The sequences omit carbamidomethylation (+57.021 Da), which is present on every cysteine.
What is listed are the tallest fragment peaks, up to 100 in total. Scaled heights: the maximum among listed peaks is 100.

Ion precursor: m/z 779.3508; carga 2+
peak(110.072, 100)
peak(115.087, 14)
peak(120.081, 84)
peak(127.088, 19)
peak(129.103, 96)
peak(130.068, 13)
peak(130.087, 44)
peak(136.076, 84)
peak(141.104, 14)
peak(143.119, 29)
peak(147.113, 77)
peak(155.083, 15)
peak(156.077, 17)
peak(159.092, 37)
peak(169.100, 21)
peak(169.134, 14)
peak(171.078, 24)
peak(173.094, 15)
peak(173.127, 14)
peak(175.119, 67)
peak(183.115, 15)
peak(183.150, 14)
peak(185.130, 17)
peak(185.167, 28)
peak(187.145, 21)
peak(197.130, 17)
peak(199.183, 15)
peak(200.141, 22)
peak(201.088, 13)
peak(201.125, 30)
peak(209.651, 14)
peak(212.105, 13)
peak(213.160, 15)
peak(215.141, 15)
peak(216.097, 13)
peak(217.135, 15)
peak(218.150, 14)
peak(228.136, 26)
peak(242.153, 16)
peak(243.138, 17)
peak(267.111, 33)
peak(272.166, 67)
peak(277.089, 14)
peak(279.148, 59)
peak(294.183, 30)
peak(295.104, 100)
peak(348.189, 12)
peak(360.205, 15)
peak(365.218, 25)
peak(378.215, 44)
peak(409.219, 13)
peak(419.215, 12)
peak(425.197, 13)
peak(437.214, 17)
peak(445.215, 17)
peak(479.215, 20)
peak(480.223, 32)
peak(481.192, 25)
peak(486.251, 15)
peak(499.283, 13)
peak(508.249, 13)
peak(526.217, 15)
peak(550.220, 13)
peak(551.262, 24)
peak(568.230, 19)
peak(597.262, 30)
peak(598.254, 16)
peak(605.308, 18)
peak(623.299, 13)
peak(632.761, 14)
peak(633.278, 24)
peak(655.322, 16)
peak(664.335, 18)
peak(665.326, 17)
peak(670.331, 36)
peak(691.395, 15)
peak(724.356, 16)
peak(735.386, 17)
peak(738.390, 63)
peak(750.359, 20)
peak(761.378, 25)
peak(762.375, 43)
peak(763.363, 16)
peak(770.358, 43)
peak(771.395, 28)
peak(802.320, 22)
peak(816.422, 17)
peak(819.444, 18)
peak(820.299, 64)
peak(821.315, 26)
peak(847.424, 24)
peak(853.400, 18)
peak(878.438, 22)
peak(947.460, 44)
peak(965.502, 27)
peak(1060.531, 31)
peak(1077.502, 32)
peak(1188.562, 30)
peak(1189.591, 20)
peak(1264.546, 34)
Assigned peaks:
- Imm-H, 110.072
- Imm-F, 120.081
- y1-H2O, 129.103
- y1-NH3, 130.087
- y1, 147.113
- Imm-W, 159.092
- a2, 267.111
- b2-H2O, 277.089
- y2, 294.183
- b2, 295.104
- y3-NH3, 348.189
- y3, 365.218
- b3, 481.192
- y10-H2O++, 623.299
- b10++, 632.761
- y6, 738.390
- b6, 820.299
- y7, 853.400
- y9, 1077.502
Call: [+27.9949]-EHWSHDPFEAFK (0.80)
Observed mass: 1556.687 Da

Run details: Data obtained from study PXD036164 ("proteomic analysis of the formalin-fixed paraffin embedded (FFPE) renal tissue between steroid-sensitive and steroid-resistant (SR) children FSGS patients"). The biological material was derived from Homo sapiens. Sample conditions: material: kidney biopsy, formalin-fixed paraffin-embedded; clinical group: focal segmental glomerulosclerosis (children). Protein cleavage by trypsin. For these measurements the instrument was Q Exactive HF and fragmentation was done by HCD.